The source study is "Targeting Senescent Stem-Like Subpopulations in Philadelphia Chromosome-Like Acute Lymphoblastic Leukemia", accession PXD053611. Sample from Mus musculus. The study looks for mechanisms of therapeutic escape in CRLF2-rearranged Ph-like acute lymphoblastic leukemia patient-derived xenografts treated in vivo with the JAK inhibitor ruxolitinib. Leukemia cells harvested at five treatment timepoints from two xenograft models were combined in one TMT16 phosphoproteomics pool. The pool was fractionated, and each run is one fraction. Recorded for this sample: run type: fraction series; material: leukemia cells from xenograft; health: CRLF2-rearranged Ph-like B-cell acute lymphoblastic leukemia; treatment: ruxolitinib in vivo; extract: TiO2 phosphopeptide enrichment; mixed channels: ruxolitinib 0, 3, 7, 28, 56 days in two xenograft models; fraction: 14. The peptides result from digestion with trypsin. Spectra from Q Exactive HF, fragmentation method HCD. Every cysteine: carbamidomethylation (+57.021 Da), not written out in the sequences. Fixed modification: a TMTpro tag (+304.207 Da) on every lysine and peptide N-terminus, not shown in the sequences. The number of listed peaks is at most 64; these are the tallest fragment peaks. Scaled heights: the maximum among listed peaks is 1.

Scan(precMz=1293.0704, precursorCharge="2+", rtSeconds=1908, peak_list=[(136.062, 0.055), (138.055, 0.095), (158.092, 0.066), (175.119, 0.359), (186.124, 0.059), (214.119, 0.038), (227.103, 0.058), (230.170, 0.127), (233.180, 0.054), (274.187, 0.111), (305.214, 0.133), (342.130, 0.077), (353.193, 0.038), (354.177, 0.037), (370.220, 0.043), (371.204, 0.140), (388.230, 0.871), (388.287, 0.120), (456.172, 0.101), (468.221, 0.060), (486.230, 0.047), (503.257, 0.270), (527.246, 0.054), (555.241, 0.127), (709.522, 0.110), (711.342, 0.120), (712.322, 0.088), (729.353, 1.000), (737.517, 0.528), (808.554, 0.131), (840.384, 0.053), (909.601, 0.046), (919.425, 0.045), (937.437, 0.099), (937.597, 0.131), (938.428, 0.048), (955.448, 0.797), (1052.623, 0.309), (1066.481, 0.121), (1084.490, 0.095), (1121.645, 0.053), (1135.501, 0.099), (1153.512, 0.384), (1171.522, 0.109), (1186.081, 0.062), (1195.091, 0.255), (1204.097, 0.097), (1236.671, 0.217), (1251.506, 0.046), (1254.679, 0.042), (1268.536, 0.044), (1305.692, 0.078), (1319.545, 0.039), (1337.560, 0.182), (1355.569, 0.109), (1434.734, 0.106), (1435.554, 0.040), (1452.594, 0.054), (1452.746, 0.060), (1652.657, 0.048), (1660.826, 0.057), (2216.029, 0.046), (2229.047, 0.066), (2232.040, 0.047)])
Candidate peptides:
1) KAEDS[Phospho]DS[Phospho]EPEPEDNVR | near certain
Elemental formula: C88[13C]14H165N23[15N]4O46P2
Calculated mass: 2584.1228 Da
Share of listed intensity explained: 75%
Cleavages seen: 11 of 15
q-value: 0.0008
Protein: 5'-3' exoribonuclease 2 (Xrn2, Q9DBR1)
Stretches of unproven order: S5-S7, P9-E10, P11-E12
Annotation: 158.092 y1-NH3+; 175.119 y1+; 186.124 internal NV-CO; 214.119 internal NV; 227.103 internal EP; 274.187 y2+; 305.214 tag ion; 342.130 internal PED; 370.220 y3-H2O+; 371.204 y3-NH3+; 388.230 y3+; 456.172 internal PEDN; 486.230 y4-NH3+; 503.257 y4+; 555.241 internal PEDNV; 709.522 a1+; 711.342 y6-H2O+; 712.322 y6-NH3+; 729.353 y6+; 737.517 b1+; 808.554 b2+; 840.384 y7-H2O+; 909.601 a3+; 937.437 y8-H2O+; 937.597 b3+; 938.428 y8-NH3+; 955.448 y8+; 1052.623 b4+; 1066.481 y9-H2O+; 1084.490 y9+; 1121.645 b5-H3PO4+; 1153.512 y10-H3PO4+; 1236.671 b6-H3PO4+; 1268.536 y11-H3PO4+